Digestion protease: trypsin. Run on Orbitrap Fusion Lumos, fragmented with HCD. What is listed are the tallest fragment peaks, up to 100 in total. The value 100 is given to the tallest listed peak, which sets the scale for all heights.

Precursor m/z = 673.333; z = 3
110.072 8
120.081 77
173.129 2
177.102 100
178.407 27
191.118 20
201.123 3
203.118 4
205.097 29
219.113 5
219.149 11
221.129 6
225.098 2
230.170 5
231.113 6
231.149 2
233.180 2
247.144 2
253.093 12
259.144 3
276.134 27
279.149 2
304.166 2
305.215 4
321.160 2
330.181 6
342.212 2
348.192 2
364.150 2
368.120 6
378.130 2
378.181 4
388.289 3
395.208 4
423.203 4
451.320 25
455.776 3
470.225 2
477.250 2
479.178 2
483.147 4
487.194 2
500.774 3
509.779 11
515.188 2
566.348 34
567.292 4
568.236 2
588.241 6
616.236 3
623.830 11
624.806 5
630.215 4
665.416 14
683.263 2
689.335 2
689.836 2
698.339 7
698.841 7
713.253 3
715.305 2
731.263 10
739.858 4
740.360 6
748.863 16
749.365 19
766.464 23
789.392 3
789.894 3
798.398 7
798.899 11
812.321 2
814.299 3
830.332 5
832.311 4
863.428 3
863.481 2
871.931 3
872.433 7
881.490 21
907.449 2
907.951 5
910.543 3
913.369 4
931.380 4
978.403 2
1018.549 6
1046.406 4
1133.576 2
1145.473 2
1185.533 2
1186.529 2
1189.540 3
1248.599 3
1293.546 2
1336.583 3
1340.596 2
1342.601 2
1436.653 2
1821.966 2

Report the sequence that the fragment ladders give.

Neutral precursor mass: 2016.977 Da, from m/z 673.333 at charge 3+.

y ladder from the C-terminus, baseline water + proton = 19.018:
y1 451.320: +432.302 = K(+304.21)
y2 566.348: +115.028 = D
y3 665.416: +99.068 = V
y4 766.464: +101.048 = T
y5 881.490: +115.026 = D
y6 1018.549: +137.059 = H
y7 1133.576: +115.027 = D
y8 1248.599: +115.023 = D
Mass difference, last y ion to MH+: 769.39 = unidentified residues

b series, reading in from the N-terminus, initial value a proton (1.007):
b2 205.097: +204.090 = a gap (could be F + G, in either order)
b3 276.134: +71.037 = A
b4 423.203: +147.069 = F

Between the cleavages of b 423.203 and y 1248.599, by the precursor mass: 347.19 = unidentified residues

So far the sequence reads [gap 204.090]AF[gap 347.19]DDHDTVDK(tmtpro), with masses in place of the unread parts.

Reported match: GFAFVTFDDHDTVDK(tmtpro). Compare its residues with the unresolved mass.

Gap 204.090 -> GF (204.090)
Gap 347.19 -> VTF (347.185)
The peptide's calculated mass is 2016.975 Da.

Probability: 99%
Peak labels: y1 +K(tmtpro) = 451.32; y2 +D = 566.35; y3 +V = 665.42; y4 +T = 766.46; y5 +D = 881.49; y6 +H = 1018.55; y6²⁺ = 509.78; y7 +D = 1133.58; y7²⁺ = 567.29; y8 +D = 1248.60; y8²⁺ = 624.81; y9²⁺ +F = 698.34; y10²⁺ +T = 748.86; y11²⁺ +V = 798.40; y12²⁺ +F = 871.93; y13²⁺ +A = 907.45; b2 +GF = 205.10; b3 +A = 276.13; b4 +F = 423.20; y5-H2O = 863.48; y6-H2O²⁺ = 500.77; y9-H2O²⁺ = 689.34; y10-H2O²⁺ = 739.86; y11-H2O²⁺ = 789.39; a2 = 177.10; a4 = 395.21; internal VT-CO = 173.13; internal FA-CO = 191.12; internal VT = 201.12; internal FA = 219.11; internal FV-CO = 219.15; internal DH-CO = 225.10; internal FV = 247.14; internal DH = 253.09; internal FVT-H2O = 330.18; internal FVT = 348.19; internal TFD = 364.15; internal DDH = 368.12; internal FDD = 378.13; internal TFDD = 479.18; internal DDHD = 483.15; internal FDDH = 515.19; imm(H) = 110.07; imm(F) = 120.08; whole tag = 305.22; y9-H2O²⁺ iso1 = 689.84; y9²⁺ iso1 = 698.84; y10-H2O²⁺ iso1 = 740.36; y10²⁺ iso1 = 749.37; y11-H2O²⁺ iso1 = 789.89; y11²⁺ iso1 = 798.90